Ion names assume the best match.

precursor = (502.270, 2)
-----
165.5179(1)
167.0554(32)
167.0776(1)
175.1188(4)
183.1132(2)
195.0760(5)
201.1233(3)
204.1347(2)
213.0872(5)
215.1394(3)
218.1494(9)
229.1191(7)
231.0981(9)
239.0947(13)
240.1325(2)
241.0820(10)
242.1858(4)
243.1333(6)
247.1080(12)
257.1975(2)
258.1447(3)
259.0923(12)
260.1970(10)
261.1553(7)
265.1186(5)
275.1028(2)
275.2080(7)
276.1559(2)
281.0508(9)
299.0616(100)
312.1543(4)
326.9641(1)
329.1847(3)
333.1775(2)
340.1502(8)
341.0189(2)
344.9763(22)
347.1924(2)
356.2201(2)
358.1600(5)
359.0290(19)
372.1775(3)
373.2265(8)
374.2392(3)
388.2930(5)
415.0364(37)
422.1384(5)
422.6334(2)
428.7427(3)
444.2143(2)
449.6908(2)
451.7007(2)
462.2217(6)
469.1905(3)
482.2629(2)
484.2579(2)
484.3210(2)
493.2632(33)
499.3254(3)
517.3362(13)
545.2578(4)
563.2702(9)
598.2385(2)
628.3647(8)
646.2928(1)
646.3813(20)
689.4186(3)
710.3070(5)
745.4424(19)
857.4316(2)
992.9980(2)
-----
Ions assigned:
* 275.2080 = y2 +KK
* 388.2930 = y3 +L
* 517.3362 = y4 +E
* 646.3813 = y5 +E
* 745.4424 = y6 +V
* 373.2265 = y6++
* 259.0923 = b2 +EE
* 358.1600 = b3 +V
* 857.4316 = b7
* 257.1975 = y2-H2O
* 499.3254 = y4-H2O
* 628.3647 = y5-H2O
* 428.7427 = y7-H2O++
* 241.0820 = b2-H2O
* 340.1502 = b3-H2O
* 469.1905 = b4-H2O
* 598.2385 = b5-H2O
* 231.0981 = a2
* 493.2632 = p-H2O++
* 372.1775 = internal-EEL
Suggested sequence: EEVEELKK
Match confidence: firm
Share of listed intensity explained: 31%; Bonds covered: 6 of 7; Source protein: Ribonuclease Y (rny, O67622); Protein positions: 169-176; Residues whose order the peaks leave open: none

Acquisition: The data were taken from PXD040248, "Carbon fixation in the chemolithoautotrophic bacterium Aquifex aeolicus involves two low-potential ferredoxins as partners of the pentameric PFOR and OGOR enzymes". Biological source: Aquifex aeolicus. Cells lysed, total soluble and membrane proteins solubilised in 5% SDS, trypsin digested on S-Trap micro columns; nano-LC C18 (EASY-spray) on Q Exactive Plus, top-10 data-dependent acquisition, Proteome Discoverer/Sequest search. Recorded for this sample: strain: VF5; material: cells; medium: SME mineral medium with thiosulfate under H2/CO2; time: late exponential phase; extract: total protein extract (5% SDS), S-Trap digestion. Digestion: trypsin. Fragmentation was carried out by HCD.